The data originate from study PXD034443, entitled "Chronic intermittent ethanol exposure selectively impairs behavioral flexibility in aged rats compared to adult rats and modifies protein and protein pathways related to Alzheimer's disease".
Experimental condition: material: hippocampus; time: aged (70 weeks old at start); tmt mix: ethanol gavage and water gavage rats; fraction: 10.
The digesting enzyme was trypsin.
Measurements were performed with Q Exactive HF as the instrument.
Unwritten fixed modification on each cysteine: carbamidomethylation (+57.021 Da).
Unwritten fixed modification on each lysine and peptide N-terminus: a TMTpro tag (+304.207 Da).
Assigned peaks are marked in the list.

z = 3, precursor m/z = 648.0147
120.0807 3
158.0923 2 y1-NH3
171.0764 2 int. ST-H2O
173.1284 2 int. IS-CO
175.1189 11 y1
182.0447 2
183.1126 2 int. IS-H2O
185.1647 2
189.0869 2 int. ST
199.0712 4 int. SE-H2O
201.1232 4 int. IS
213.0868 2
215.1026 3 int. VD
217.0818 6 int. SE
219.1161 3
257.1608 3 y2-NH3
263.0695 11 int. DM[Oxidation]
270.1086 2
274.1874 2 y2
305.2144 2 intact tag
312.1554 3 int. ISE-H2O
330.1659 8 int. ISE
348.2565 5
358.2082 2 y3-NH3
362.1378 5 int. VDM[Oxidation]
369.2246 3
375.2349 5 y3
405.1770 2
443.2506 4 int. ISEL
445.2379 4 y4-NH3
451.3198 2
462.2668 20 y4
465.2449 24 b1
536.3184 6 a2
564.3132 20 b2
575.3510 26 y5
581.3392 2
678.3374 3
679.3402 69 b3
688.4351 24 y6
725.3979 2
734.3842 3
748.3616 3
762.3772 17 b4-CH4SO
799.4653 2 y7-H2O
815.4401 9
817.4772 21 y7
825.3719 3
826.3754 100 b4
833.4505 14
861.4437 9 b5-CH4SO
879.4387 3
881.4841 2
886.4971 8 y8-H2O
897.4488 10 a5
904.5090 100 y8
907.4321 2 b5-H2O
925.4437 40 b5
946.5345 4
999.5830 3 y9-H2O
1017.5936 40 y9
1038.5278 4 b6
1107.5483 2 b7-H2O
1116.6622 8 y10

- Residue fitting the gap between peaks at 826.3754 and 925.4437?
  Between the peaks lies a gap of 99.0683, matching valine (V), for which the residue mass is 99.0684.

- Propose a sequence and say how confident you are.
  - CVDM[Oxidation]VISELISTVR | secure

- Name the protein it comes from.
  Isoform 5 of Dynamin-1 (Dnm1, P21575-5), residues 427 to 440.

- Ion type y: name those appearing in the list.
  y1, y2, y3, y4, y5, y6, y7, y8, y9 and y10.